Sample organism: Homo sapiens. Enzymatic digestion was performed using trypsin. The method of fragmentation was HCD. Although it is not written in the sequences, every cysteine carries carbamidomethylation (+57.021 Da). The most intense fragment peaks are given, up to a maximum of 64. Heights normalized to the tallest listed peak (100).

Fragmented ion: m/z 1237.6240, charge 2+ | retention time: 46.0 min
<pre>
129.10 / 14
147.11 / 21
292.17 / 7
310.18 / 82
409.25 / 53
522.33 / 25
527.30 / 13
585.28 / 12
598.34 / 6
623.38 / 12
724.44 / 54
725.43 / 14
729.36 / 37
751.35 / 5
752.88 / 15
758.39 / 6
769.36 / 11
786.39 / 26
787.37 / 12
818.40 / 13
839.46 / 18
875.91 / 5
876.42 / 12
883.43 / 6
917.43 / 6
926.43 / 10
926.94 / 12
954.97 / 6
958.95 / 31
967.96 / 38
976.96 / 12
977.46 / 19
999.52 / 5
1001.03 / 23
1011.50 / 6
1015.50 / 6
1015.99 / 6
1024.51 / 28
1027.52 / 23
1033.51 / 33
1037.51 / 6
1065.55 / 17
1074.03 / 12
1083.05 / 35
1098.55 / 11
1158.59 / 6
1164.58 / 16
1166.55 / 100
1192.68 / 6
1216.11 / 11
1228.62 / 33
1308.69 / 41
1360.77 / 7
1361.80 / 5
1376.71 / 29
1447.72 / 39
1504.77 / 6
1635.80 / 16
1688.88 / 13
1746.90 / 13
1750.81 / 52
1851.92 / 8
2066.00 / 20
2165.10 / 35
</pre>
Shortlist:
1. SAGEEVRGPPGEPLAGMDTTLVYK | 0.99
Mods: none
Formula: C107H172N28O37S
Theoretical neutral mass: 2473.2159 Da
Precursor error: +7.1 ppm
Intensity explained: 85%
Source protein: Autoimmune regulator (AIRE, O43918)
Residues: 372-395
Taxon: Homo sapiens
Precursor neutral mass: 2473.233 Da
Residues whose order the peaks leave open: S1-A2, G3-E4, V6-R7, P10-G11, P13-L14
Marked peaks: {"129.10": "y1-H2O+", "147.11": "y1+", "292.17": "y2-H2O+", "310.18": "y2+", "409.25": "y3+", "522.33": "y4+", "585.28": "int. PLAGMD", "623.38": "y5+", "724.44": "y6+", "729.36": "b7+", "752.88": "b16++", "769.36": "b8-NH3+", "786.39": "b8+", "818.40": "b17++", "839.46": "y7+", "875.91": "b18++", "883.43": "b9+", "917.43": "b19-H2O++", "926.43": "b19++", "967.96": "b20-H2O++", "976.96": "b20++", "977.46": "b20++ 13C", "1001.03": "y19++", "1024.51": "b21-H2O++", "1027.52": "y9+", "1033.51": "b21++", "1037.51": "b11+", "1065.55": "y20++", "1074.03": "b22-H2O++", "1083.05": "b22++", "1098.55": "y10+", "1158.59": "y22++", "1164.58": "b23++", "1166.55": "b12+", "1228.62": "precursor-H2O++", "1308.69": "y12+", "1376.71": "b14+", "1447.72": "b15+", "1504.77": "b16+", "1635.80": "b17+", "1688.88": "y16+", "1750.81": "b18+", "2066.00": "b21+", "2165.10": "b22+"}